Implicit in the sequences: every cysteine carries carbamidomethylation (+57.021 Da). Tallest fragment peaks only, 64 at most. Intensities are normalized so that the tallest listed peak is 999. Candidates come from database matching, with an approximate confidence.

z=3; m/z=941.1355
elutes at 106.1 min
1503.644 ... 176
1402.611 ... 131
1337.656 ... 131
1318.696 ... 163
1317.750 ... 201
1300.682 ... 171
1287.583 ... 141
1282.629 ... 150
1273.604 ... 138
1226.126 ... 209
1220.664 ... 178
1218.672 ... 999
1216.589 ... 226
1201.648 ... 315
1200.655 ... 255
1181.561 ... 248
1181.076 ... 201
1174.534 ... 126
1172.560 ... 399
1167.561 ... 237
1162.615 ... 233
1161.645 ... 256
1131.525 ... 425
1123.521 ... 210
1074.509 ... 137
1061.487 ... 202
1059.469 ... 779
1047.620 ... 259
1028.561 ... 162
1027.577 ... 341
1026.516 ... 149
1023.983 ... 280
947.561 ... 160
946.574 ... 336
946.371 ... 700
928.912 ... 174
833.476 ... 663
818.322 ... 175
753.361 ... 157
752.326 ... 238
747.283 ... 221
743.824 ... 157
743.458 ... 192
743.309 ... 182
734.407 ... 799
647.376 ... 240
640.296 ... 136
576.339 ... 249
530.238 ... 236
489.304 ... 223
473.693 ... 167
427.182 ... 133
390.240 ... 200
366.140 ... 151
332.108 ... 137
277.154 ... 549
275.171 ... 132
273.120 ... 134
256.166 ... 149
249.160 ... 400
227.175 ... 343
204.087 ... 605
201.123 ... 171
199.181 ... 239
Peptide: SNNHMYAQIIDDTVGNTLVSASTLEK
Confidence: likely
Precursor neutral mass: 2820.385 Da
Interpreted peaks: {"y11": 1162.615, "y13": 1318.696, "b6": 747.283, "b7": 818.322, "b8": 946.371, "b8 2+": 473.693, "b9": 1059.469, "b9 2+": 530.238, "b10": 1172.560, "b11": 1287.583, "b12": 1402.611, "b13": 1503.644, "b13 2+": 752.326, "b24 2+": 1273.604, "y12-H2O": 1201.648, "y13-H2O": 1300.682, "b13-H2O 2+": 743.309, "b13-NH3 2+": 743.824, "b17-H2O 2+": 928.912, "internal GNT": 273.120, "internal DDT": 332.108}

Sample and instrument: Digestion: trypsin.